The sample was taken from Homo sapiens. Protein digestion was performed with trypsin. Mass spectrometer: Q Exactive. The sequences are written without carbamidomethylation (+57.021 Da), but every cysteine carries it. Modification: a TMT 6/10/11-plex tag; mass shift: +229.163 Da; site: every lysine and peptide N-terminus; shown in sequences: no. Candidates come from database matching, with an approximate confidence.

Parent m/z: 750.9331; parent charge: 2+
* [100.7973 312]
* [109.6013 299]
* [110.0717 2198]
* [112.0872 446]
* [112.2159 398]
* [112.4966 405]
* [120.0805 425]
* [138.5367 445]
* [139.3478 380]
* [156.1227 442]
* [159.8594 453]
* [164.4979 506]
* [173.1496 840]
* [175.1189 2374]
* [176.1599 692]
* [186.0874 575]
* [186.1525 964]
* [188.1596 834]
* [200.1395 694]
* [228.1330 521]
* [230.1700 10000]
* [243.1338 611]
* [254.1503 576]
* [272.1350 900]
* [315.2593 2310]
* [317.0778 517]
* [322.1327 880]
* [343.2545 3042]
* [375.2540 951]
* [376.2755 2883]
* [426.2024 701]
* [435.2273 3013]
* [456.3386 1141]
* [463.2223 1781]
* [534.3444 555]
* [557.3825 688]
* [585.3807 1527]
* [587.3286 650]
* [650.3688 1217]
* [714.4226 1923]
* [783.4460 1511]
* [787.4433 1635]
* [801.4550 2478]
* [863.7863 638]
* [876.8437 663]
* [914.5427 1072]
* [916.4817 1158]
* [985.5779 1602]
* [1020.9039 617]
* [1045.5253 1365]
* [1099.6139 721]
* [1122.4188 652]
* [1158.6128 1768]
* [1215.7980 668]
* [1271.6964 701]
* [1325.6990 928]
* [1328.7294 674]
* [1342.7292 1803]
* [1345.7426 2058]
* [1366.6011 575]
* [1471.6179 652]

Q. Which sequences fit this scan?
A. LLEESIANLNR (high)

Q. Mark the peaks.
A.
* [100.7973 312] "?"
* [109.6013 299] "?"
* [110.0717 2198] "?"
* [112.0872 446] "imm R-NH3"
* [112.2159 398] "?"
* [112.4966 405] "?"
* [120.0805 425] "?"
* [138.5367 445] "?"
* [139.3478 380] "?"
* [156.1227 442] "?"
* [159.8594 453] "?"
* [164.4979 506] "?"
* [173.1496 840] "?"
* [175.1189 2374] "y1"
* [176.1599 692] "?"
* [186.0874 575] "?"
* [186.1525 964] "?"
* [188.1596 834] "?"
* [200.1395 694] "?"
* [228.1330 521] "?"
* [230.1700 10000] "cleaved tag"
* [243.1338 611] "?"
* [254.1503 576] "?"
* [272.1350 900] "y2-NH3"
* [315.2593 2310] "a1"
* [317.0778 517] "?"
* [322.1327 880] "?"
* [343.2545 3042] "b1"
* [375.2540 951] "?"
* [376.2755 2883] "?"
* [426.2024 701] "?"
* [435.2273 3013] "?"
* [456.3386 1141] "b2"
* [463.2223 1781] "?"
* [534.3444 555] "?"
* [557.3825 688] "a3"
* [585.3807 1527] "b3"
* [587.3286 650] "y5"
* [650.3688 1217] "?"
* [714.4226 1923] "b4"
* [783.4460 1511] "b5-H2O"
* [787.4433 1635] "y7"
* [801.4550 2478] "b5"
* [863.7863 638] "?"
* [876.8437 663] "?"
* [914.5427 1072] "b6"
* [916.4817 1158] "y8"
* [985.5779 1602] "b7"
* [1020.9039 617] "?"
* [1045.5253 1365] "y9"
* [1099.6139 721] "b8"
* [1122.4188 652] "?"
* [1158.6128 1768] "y10"
* [1215.7980 668] "?"
* [1271.6964 701] "?"
* [1325.6990 928] "?"
* [1328.7294 674] "?"
* [1342.7292 1803] "?"
* [1345.7426 2058] "?"
* [1366.6011 575] "?"
* [1471.6179 652] "?"